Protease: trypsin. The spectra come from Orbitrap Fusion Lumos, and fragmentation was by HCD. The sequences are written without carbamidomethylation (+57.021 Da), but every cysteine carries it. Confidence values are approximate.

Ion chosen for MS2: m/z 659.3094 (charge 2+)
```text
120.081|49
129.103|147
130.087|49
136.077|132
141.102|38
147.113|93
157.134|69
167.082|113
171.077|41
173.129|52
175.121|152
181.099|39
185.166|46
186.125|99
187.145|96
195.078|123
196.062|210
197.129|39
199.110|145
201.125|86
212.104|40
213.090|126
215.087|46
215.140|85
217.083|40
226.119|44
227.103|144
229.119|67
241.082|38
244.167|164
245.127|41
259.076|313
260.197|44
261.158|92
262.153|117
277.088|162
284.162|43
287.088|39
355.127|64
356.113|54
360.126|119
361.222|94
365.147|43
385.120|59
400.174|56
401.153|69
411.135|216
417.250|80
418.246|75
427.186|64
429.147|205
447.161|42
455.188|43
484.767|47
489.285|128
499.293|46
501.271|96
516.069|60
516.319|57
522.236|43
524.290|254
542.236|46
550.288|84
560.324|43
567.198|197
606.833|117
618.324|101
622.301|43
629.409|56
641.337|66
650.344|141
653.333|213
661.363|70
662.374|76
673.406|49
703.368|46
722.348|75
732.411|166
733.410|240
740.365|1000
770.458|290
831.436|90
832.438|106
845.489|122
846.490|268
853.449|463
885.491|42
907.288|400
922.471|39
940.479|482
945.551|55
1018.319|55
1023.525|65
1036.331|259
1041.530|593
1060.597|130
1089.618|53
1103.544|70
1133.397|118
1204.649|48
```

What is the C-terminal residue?
R (arginine).

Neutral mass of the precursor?
A neutral mass of 1316.604 Da follows from (m/z − 1.00728) × 2.

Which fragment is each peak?
m/z 175.121: y1 +R
m/z 262.153: y2 +S
m/z 361.222: y3 +V
m/z 524.290: y4 +Y
m/z 653.333: y5 +E
m/z 740.365: y6 +S
m/z 853.449: y7 +L
m/z 940.479: y8 +S
m/z 1041.530: y9 +T
m/z 277.088: b2 +EM(ox)
m/z 245.127: y2-NH3
m/z 722.348: y6-H2O
m/z 922.471: y8-H2O
m/z 1023.525: y9-H2O
m/z 213.090: b2-CH4SO
m/z 259.076: b2-H2O
m/z 360.126: b3-H2O
m/z 447.161: b4-H2O
m/z 136.077: imm Y

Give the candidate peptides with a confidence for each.
EM(ox)TSLSEYVSR
Certainty: very strong
Not ruled out: n/a

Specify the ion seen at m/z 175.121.
The ion observed at m/z 175.121 is y1. It represents the last residue (R), charge 1+.

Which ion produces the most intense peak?
m/z 740.365 is y6: the last 6 residues (SEYVSR), charge 1+.

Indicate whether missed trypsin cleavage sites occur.
None.